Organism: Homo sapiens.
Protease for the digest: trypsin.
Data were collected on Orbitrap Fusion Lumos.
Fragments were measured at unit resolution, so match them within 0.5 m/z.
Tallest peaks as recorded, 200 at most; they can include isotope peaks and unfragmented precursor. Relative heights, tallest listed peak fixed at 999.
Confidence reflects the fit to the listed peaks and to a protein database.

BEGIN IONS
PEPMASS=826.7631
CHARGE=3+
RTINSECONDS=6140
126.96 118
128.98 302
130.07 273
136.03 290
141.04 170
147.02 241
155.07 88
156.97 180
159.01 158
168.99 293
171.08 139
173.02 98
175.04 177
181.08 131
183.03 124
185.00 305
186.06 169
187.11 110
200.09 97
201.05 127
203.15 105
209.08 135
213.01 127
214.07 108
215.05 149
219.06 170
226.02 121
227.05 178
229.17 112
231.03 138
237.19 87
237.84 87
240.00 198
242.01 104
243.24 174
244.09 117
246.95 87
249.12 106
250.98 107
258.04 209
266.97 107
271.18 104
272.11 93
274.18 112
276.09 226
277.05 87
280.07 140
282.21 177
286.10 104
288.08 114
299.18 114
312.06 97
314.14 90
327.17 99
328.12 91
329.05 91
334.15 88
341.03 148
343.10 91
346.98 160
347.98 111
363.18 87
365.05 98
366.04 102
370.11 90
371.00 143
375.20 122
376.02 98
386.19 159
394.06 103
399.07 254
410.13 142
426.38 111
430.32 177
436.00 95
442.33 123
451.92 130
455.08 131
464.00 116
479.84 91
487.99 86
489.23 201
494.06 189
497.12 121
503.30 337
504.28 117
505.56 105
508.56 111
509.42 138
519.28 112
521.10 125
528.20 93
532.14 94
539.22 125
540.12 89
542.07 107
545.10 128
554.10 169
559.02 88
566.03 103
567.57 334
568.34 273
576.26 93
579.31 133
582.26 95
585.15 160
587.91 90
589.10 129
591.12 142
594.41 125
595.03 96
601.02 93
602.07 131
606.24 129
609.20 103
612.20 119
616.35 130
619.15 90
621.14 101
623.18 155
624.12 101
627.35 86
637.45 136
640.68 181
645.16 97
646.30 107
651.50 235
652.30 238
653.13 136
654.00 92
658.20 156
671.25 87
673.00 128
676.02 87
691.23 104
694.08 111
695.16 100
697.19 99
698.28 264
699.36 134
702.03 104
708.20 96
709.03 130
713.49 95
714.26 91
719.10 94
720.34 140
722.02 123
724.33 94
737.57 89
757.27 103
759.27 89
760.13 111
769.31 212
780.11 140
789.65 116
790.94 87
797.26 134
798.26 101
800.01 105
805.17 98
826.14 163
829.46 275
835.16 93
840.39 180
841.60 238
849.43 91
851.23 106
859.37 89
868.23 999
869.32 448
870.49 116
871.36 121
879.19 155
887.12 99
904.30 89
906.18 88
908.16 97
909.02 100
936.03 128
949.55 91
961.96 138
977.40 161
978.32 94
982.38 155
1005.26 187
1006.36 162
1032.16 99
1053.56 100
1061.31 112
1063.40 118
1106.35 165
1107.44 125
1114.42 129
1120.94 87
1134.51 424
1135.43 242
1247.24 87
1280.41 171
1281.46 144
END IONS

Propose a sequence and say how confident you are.
RLEGELVAHEPAIQNVLDM[+15.9949]AEK
Conf.: confident, 99%

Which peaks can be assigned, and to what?
* 868.23 = b8
* 869.32 = b8 M+1
* 1134.51 = b10
* 503.30 = b9²⁺
* 567.57 = b10²⁺
* 128.98 = a1 or y1-H2O
* 829.46 = b15²⁺
* 698.28 = b6
* 399.07 = b3 or b7²⁺
* 1135.43 = b10 M+1
* 147.02 = y1
* 276.09 = y2
* 494.06 = y4
* 585.15 = b5
* 699.36 = b6 M+1
* 616.35 = b11²⁺
* 673.00 = y12²⁺
* 1063.40 = y9
* 609.20 = y5

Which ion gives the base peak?
The identity of the m/z 868.23 peak is b8: the first 8 residues (RLEGELVA), charge 1+.

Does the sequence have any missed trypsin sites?
The sequence shows 1: after R1.